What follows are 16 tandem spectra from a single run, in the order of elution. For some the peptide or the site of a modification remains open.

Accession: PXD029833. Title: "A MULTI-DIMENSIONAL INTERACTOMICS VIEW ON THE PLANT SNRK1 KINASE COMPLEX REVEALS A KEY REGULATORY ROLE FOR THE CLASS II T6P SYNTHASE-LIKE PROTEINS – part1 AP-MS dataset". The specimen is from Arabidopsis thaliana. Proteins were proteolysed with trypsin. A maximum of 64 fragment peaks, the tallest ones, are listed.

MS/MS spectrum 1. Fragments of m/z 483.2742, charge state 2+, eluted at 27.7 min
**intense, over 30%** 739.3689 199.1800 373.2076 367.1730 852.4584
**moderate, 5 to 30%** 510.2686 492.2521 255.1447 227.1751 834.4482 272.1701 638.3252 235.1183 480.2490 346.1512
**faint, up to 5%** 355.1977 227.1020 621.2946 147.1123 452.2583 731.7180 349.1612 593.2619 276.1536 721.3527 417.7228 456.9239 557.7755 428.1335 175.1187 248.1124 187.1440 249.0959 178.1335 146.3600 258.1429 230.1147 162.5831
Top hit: LLTQHPEK [99%]
Formula: C43H72N12O13; Error: -0.3 ppm; Cleavages seen: 7 of 7; Observed mass: 964.534 Da; Residues whose order the peaks leave open: none
Labelled peaks: y6+ (739.3689) | a2+ (199.1800) | y3+ (373.2076) | internal TQH (367.1730) | y7+ (852.4584) | y4+ (510.2686) | y4-H2O+ (492.2521) | b2+ (227.1751) | y7-H2O+ (834.4482) | y5+ (638.3252) | internal HP (235.1183) | y3-H2O+ (355.1977) | internal PE (227.1020) | y5-NH3+ (621.2946) | y1+ (147.1123) | internal TQH-H2O (349.1612) | y2+ (276.1536) | y6-H2O+ (721.3527) | y7-H2O++ (417.7228) | y2-H2O+ (258.1429) | internal TQ (230.1147)

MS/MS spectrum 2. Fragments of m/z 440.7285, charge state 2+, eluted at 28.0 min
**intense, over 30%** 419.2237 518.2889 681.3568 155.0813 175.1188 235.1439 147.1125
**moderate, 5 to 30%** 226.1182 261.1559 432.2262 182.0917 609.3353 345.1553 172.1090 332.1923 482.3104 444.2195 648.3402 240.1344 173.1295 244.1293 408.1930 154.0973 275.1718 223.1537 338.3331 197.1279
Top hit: QAYVSANK [99%]
Formula: C38H61N11O13; Error: -2.9 ppm; Cleavages seen: 6 of 7; Observed mass: 879.442 Da; Residues whose order the peaks leave open: Q1-A2
Labelled peaks: y4+ (419.2237) | y5+ (518.2889) | y6+ (681.3568) | y1+ (147.1125) | y2+ (261.1559) | b2-H2O+ (182.0917) | b3-H2O+ (345.1553) | a2+ (172.1090) | y3+ (332.1923) | b4-H2O+ (444.2195) | y2-NH3+ (244.1293)

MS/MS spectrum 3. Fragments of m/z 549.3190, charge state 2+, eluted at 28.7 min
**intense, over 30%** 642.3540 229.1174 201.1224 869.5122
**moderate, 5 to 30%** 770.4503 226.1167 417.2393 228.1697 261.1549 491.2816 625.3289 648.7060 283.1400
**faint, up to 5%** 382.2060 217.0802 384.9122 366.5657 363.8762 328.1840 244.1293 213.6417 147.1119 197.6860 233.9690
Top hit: VEVKPQGVNK [99%]
Formula: C48H84N14O15; Error: -0.6 ppm; Cleavages seen: 6 of 9; Observed mass: 1096.623 Da; Residues whose order the peaks leave open: V1-E2, P5-Q6, G7-V8
Labelled peaks: y6+ (642.3540) | b2+ (229.1174) | a2+ (201.1224) | y8+ (869.5122) | y7+ (770.4503) | internal PQ (226.1167) | y4+ (417.2393) | internal VK (228.1697) | y2+ (261.1549) | y6-NH3+ (625.3289) | internal PQG (283.1400) | internal PQGV (382.2060) | b3+ (328.1840) | y2-NH3+ (244.1293) | y1+ (147.1119)

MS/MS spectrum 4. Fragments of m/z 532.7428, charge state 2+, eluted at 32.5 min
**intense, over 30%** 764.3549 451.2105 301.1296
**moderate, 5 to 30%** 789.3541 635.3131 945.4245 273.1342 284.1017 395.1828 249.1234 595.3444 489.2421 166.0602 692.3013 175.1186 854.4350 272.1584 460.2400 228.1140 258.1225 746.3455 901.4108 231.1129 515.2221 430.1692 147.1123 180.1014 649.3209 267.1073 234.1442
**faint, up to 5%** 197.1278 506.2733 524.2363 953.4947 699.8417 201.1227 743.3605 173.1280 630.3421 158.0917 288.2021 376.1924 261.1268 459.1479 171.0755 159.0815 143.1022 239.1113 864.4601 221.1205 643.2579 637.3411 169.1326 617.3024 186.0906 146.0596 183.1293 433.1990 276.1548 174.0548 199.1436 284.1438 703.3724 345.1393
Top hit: YHEEW[Dioxidation]IR [90%]
Formula: C48H65N13O15; Error: -1.2 ppm; Cleavages seen: 6 of 6; Observed mass: 1063.471 Da; Residues whose order the peaks leave open: none
Labelled peaks: y5+ (764.3549) | y6++ (451.2105) | b2+ (301.1296) | y4+ (635.3131) | a2+ (273.1342) | y3-NH3+ (489.2421) | y1+ (175.1186) | y5-H2O+ (746.3455) | y6+ (901.4108) | b3+ (430.1692) | internal HE (267.1073) | y3+ (506.2733) | y1-NH3+ (158.0917) | y2+ (288.2021) | internal HE-CO (239.1113) | y4-H2O+ (617.3024)

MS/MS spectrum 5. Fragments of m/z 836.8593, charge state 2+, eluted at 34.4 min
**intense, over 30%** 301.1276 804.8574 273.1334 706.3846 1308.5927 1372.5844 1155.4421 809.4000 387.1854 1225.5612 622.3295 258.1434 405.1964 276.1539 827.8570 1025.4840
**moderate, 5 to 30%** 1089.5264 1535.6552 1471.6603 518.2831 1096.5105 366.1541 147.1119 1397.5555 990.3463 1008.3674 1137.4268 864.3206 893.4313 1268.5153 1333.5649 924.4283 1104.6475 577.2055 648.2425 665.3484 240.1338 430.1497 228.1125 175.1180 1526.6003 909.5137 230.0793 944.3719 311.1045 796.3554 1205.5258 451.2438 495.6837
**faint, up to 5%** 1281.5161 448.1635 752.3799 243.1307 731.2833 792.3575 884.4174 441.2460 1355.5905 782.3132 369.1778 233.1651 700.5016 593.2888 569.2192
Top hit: HYM[Oxidation]EATDGSFIEEK [99%]
Formula: C72H105N17O27S; Error: -2.8 ppm; Cleavages seen: 13 of 13; Observed mass: 1671.704 Da; Residues whose order the peaks leave open: none
Labelled peaks: b2+ (301.1276) | parent-CH4SO++ (804.8574) | a2+ (273.1334) | y12-CH4SO+ (1308.5927) | y12+ (1372.5844) | b10+ (1155.4421) | y7+ (809.4000) | y3-H2O+ (387.1854) | y11+ (1225.5612) | y2-H2O+ (258.1434) | y3+ (405.1964) | y2+ (276.1539) | parent-H2O++ (827.8570) | y9+ (1025.4840) | y13+ (1535.6552) | y13-CH4SO+ (1471.6603) | y4+ (518.2831) | y10+ (1096.5105) | y1+ (147.1119) | b12+ (1397.5555) | b9-H2O+ (990.3463) | b9+ (1008.3674) | b10-H2O+ (1137.4268) | b7+ (864.3206) | b11+ (1268.5153) | b12-CH4SO+ (1333.5649) | y8+ (924.4283) | b4+ (577.2055) | b5+ (648.2425) | y5+ (665.3484) | b3-H2O+ (430.1497) | b13+ (1526.6003) | b9-CH4SO+ (944.3719) | internal YM[Oxidation] (311.1045) | b9-H2O++ (495.6837) | b3+ (448.1635) | y6+ (752.3799) | internal IE (243.1307) | b6-H2O+ (731.2833) | b10-H2O++ (569.2192)

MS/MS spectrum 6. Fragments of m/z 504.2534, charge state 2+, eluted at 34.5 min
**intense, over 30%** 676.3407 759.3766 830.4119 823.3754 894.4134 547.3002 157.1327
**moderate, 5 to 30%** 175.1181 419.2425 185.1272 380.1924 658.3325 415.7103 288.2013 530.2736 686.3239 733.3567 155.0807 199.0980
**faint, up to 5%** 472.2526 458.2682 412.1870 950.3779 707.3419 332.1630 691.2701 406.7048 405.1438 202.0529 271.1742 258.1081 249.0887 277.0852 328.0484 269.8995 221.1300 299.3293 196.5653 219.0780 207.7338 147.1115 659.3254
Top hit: LAM[Oxidation]EQMLR [99%]
Formula: C41H74N12O13S2; Error: -1.7 ppm; Cleavages seen: 7 of 7; Observed mass: 1006.492 Da; Residues whose order the peaks leave open: none
Labelled peaks: y5+ (676.3407) | y6-CH4SO+ (759.3766) | y7-CH4SO+ (830.4119) | y6+ (823.3754) | y7+ (894.4134) | y4+ (547.3002) | a2+ (157.1327) | y1+ (175.1181) | y3+ (419.2425) | b2+ (185.1272) | y6-CH4SO++ (380.1924) | y5-H2O+ (658.3325) | y2+ (288.2013) | y4-NH3+ (530.2736) | parent-CH4SO++ (472.2526) | y6++ (412.1870) | b3+ (332.1630) | internal M[Oxidation]EQ (405.1438) | y2-NH3+ (271.1742) | internal EQ (258.1081) | internal M[Oxidation]E-CO (249.0887) | internal M[Oxidation]E (277.0852) | internal AM[Oxidation] (219.0780)

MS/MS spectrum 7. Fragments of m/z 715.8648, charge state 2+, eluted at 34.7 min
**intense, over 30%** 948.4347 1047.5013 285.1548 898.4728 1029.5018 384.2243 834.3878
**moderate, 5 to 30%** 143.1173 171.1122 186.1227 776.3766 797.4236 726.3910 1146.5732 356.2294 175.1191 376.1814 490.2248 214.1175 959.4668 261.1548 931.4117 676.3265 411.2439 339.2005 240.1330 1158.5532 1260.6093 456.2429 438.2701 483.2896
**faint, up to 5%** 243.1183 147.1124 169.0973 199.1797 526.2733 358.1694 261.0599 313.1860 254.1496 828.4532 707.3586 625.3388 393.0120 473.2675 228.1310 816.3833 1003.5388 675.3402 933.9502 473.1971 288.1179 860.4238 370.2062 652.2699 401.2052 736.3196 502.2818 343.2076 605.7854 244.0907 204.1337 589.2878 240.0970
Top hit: IGTEMTATVDHVR at M+1 [90%]
Formula: C59H100N18O21S; Cleavages seen: 10 of 12; Observed mass: 1429.715 Da (M+1 peak); Residues whose order the peaks leave open: I1-G2, H11-V12
Labelled peaks: y8+ (898.4728) | y9+ (1029.5018) | a2+ (143.1173) | b2+ (171.1122) | y7+ (797.4236) | y6+ (726.3910) | y1+ (175.1191) | y3+ (411.2439) | y10+ (1158.5532) | y4+ (526.2733) | b3-H2O+ (254.1496) | y5+ (625.3388) | internal GTE (288.1179) | b4+ (401.2052)

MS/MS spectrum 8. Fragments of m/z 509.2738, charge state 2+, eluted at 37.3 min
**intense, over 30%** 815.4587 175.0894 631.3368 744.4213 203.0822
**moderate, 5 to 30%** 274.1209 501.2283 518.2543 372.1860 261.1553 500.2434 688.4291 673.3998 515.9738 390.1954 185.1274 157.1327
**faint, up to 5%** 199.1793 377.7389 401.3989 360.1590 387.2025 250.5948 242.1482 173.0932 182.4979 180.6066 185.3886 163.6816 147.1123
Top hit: AMALLQENK [99%]
Formula: C43H76N12O14S; Error: +0.6 ppm; Cleavages seen: 7 of 8; Observed mass: 1016.533 Da; Residues whose order the peaks leave open: A1-M2
Labelled peaks: y7+ (815.4587) | a2+ (175.0894) | y5+ (631.3368) | y6+ (744.4213) | b2+ (203.0822) | b3+ (274.1209) | y4-NH3+ (501.2283) | y4+ (518.2543) | y3-H2O+ (372.1860) | y2+ (261.1553) | y4-H2O+ (500.2434) | y3+ (390.1954) | internal AL (185.1274) | internal AL-CO (157.1327) | b4+ (387.2025) | internal LQ (242.1482) | y1+ (147.1123)

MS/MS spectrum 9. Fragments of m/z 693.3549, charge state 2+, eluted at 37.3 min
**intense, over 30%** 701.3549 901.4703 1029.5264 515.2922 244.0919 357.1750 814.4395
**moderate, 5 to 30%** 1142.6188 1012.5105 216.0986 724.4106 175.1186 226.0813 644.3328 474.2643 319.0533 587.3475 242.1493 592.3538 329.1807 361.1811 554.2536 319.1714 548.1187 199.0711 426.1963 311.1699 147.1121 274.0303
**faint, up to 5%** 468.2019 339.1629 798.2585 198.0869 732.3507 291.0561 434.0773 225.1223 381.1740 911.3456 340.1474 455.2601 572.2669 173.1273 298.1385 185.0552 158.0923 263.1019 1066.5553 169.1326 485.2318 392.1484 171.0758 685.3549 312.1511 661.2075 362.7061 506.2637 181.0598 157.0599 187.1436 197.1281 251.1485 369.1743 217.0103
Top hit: NELQSIGEPVSGR [99%]
Formula: C57H96N18O22; Error: +0.4 ppm; Cleavages seen: 9 of 12; Observed mass: 1384.695 Da; Residues whose order the peaks leave open: N1-E2, P9-V10, S11-G12
Labelled peaks: y7+ (701.3549) | y9+ (901.4703) | y10+ (1029.5264) | y5+ (515.2922) | b2+ (244.0919) | b3+ (357.1750) | y8+ (814.4395) | y11+ (1142.6188) | y10-NH3+ (1012.5105) | a2+ (216.0986) | y1+ (175.1186) | b2-H2O+ (226.0813) | y6+ (644.3328) | internal LQ (242.1493) | a3+ (329.1807) | b5-H2O+ (554.2536) | y3+ (319.1714) | b4-NH3+ (468.2019) | b3-H2O+ (339.1629) | b3-NH3+ (340.1474) | b5+ (572.2669) | y1-NH3+ (158.0923) | internal PV-CO (169.1326) | b4+ (485.2318) | b6+ (685.3549) | y10-H2O++ (506.2637) | internal PV (197.1281)

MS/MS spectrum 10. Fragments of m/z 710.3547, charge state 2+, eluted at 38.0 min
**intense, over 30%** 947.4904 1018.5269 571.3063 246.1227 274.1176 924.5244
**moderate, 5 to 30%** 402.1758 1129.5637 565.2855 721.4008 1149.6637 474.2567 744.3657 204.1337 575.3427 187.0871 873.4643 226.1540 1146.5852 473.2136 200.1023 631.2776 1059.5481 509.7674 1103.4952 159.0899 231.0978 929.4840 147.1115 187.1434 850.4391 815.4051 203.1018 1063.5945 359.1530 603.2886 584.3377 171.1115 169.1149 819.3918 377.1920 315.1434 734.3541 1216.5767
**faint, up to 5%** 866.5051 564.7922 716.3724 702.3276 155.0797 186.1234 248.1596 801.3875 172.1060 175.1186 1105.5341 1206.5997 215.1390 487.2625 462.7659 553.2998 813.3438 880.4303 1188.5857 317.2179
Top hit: SWQAPEHD[Dehydrated]GLLGK [85%]
Formula: C64H94N18O19; Error: +0.4 ppm; Cleavages seen: 9 of 12; Observed mass: 1418.695 Da; Residues whose order the peaks leave open: S1-W2, D8-L10
Labelled peaks: y9+ (947.4904) | y10+ (1018.5269) | a2+ (246.1227) | b2+ (274.1176) | b3+ (402.1758) | y11-NH3+ (1129.5637) | y11-NH3++ (565.2855) | y7+ (721.4008) | y2+ (204.1337) | y11+ (1146.5852) | b4+ (473.2136) | internal QA (200.1023) | internal PEHD[Dehydrated]GL (631.2776) | y10++ (509.7674) | b10+ (1103.4952) | W immonium (159.0899) | y9-H2O+ (929.4840) | y1+ (147.1115) | y8+ (850.4391) | y6+ (584.3377) | internal GL (171.1115) | internal WQ (315.1434) | b11+ (1216.5767) | y11-H2O++ (564.7922) | y2-H2O+ (186.1234) | internal QA-CO (172.1060) | y3+ (317.2179)

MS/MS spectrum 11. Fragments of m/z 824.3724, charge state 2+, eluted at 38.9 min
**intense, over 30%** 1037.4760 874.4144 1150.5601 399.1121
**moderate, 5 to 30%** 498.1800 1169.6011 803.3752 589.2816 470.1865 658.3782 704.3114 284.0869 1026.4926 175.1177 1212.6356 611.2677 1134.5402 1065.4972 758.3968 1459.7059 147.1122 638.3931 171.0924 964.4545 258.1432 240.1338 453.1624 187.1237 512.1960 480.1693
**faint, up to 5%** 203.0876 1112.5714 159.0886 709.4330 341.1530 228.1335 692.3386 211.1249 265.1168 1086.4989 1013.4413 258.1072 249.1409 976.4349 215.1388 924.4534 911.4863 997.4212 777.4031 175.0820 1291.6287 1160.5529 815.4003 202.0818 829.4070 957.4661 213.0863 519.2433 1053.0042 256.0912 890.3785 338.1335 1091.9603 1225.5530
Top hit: D[Dehydrated]GEDVIYAVDYNHR [60%]; DGE[Dehydrated]DVIYAVDYNHR [20%]; DGED[Dehydrated]VIYAVDYNHR [5%]
Observed mass: 1646.730 Da
Labelled peaks (best match): y8+ (1037.4760) | y7+ (874.4144) | y9+ (1150.5601) | b4+ (399.1121) | b5+ (498.1800) | y6+ (803.3752) | y4+ (589.2816) | a5+ (470.1865) | y5+ (704.3114) | b3+ (284.0869) | y1+ (175.1177) | b6+ (611.2677) | b5-H2O+ (480.1693) | y8++ (519.2433) | a3+ (256.0912)

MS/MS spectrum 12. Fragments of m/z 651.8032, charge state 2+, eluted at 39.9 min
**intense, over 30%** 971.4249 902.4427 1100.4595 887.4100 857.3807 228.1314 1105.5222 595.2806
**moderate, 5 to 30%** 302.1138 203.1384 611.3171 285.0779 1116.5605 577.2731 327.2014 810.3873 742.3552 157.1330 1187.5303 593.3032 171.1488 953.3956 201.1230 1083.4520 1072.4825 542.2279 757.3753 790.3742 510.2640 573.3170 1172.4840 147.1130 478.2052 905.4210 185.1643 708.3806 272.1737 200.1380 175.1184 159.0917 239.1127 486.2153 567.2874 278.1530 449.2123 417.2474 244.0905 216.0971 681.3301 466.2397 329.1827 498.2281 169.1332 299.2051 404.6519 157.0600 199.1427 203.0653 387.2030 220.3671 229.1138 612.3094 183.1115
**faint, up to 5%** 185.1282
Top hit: TNLHEFDNEAL [99%]
Formula: C56H83N15O21; Error: +2.3 ppm; Cleavages seen: 8 of 10; Observed mass: 1301.592 Da; Residues whose order the peaks leave open: T1-N2, A10-L11
Labelled peaks: b8+ (971.4249) | b9+ (1100.4595) | b7+ (857.3807) | b5+ (595.2806) | y2+ (203.1384) | b5-H2O+ (577.2731) | b6+ (742.3552) | b8-H2O+ (953.3956) | b9-NH3+ (1083.4520) | b9-NH3++ (542.2279) | b8++ (486.2153) | a5+ (567.2874) | b4-NH3+ (449.2123) | b2+ (216.0971) | b4+ (466.2397) | b3+ (329.1827) | y2-H2O+ (185.1282)

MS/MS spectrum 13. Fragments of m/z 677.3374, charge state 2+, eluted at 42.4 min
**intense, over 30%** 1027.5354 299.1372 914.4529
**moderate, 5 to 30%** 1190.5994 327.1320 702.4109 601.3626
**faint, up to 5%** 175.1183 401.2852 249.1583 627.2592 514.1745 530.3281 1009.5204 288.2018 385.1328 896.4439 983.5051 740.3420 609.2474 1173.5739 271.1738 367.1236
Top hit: YYLD[Dehydrated]DTAEIIR [45%]; YYLDD[Dehydrated]TAEIIR [45%]
Observed mass: 1352.660 Da
Labelled peaks (best match): y9+ (1027.5354) | a2+ (299.1372) | y8+ (914.4529) | y10+ (1190.5994) | b2+ (327.1320) | y6+ (702.4109) | y5+ (601.3626) | y1+ (175.1183) | y3+ (401.2852) | y4+ (530.3281) | y9-H2O+ (1009.5204) | y2+ (288.2018) | internal D[Dehydrated]DTA (385.1328) | y8-H2O+ (896.4439) | y10-NH3+ (1173.5739) | y2-NH3+ (271.1738)

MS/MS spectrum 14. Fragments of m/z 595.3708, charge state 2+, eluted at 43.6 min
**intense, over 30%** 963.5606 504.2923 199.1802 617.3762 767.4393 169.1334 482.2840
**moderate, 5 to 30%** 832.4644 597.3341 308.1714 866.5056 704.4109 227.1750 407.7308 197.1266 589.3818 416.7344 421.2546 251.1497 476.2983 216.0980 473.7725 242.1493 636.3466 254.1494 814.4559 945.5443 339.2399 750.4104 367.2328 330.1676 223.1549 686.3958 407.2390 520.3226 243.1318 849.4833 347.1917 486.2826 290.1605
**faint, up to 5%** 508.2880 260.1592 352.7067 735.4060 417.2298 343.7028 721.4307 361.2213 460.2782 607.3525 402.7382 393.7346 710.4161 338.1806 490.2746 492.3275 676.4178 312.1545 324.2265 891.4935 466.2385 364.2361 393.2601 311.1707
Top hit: ILPVGIHISQL [99%]
Formula: C56H96N14O14; Error: +3.4 ppm; Cleavages seen: 8 of 10; Observed mass: 1188.727 Da; Residues whose order the peaks leave open: Q10-L11
Labelled peaks: y9+ (963.5606) | internal PVGIH (504.2923) | a2+ (199.1802) | internal PVGIHI (617.3762) | y7+ (767.4393) | internal PV-CO (169.1334) | y9++ (482.2840) | y5+ (597.3341) | internal GIH (308.1714) | y8+ (866.5056) | b2+ (227.1750) | internal PV (197.1266) | internal GIHI (421.2546) | internal IH (251.1497) | internal SQ (216.0980) | y9-NH3++ (473.7725) | y2-H2O+ (242.1493) | internal PVG (254.1494) | y9-H2O+ (945.5443) | y7-NH3+ (750.4104) | internal LPVG (367.2328) | y3-NH3+ (330.1676) | internal IH-CO (223.1549) | internal VGIH (407.2390) | y2-NH3+ (243.1318) | y8-NH3+ (849.4833) | y3+ (347.1917) | y2+ (260.1592) | y4+ (460.2782) | y6+ (710.4161) | internal HIS (338.1806) | b3+ (324.2265) | internal HISQ (466.2385) | internal IHI (364.2361)

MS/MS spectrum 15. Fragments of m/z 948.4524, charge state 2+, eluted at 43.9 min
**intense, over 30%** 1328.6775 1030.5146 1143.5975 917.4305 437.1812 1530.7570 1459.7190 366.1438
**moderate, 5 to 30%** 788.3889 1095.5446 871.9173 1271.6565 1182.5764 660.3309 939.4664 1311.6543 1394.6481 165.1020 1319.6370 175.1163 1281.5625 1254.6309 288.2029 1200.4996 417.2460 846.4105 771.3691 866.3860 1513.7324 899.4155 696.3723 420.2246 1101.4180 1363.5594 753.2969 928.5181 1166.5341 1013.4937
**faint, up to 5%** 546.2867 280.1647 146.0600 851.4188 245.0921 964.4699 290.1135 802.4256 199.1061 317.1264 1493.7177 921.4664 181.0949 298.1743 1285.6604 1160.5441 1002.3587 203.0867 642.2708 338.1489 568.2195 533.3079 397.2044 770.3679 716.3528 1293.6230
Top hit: FW[Dioxidation]AMGQLLEQNEELR [90%]
Formula: C83H126N22O27S; Error: +1.0 ppm; Cleavages seen: 13 of 14; Observed mass: 1894.890 Da; Residues whose order the peaks leave open: F1-W2
Labelled peaks: y11+ (1328.6775) | y8+ (1030.5146) | y9+ (1143.5975) | y7+ (917.4305) | b3+ (437.1812) | y13+ (1530.7570) | y12+ (1459.7190) | b2+ (366.1438) | y6+ (788.3889) | y10+ (1271.6565) | y5+ (660.3309) | y11-NH3+ (1311.6543) | y1+ (175.1163) | y10-NH3+ (1254.6309) | y2+ (288.2029) | y3+ (417.2460) | y6-NH3+ (771.3691) | b7+ (866.3860) | y13-NH3+ (1513.7324) | y7-H2O+ (899.4155) | b6+ (753.2969) | y8-NH3+ (1013.4937) | y4+ (546.2867) | internal W[Dioxidation]A (290.1135) | internal MGQ (317.1264) | a2+ (338.1489) | b4+ (568.2195)

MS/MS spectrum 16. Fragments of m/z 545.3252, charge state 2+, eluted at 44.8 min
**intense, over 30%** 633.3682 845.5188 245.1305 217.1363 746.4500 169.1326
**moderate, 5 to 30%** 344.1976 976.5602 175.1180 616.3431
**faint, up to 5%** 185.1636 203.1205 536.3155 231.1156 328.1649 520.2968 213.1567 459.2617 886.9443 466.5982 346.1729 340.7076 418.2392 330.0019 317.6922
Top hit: LMVLPTFLR [99%]
Formula: C52H88N12O11S; Error: -5.3 ppm; Cleavages seen: 6 of 8; Observed mass: 1088.636 Da; Residues whose order the peaks leave open: T6-L8
Labelled peaks: y5+ (633.3682) | y7+ (845.5188) | b2+ (245.1305) | a2+ (217.1363) | y6+ (746.4500) | b3+ (344.1976) | y8+ (976.5602) | y1+ (175.1180) | y5-NH3+ (616.3431) | internal VL-CO (185.1636) | internal MV-CO (203.1205) | y4+ (536.3155) | internal MV (231.1156) | internal PTF-H2O (328.1649) | internal VL (213.1567) | internal PTF (346.1729) | y3-NH3+ (418.2392)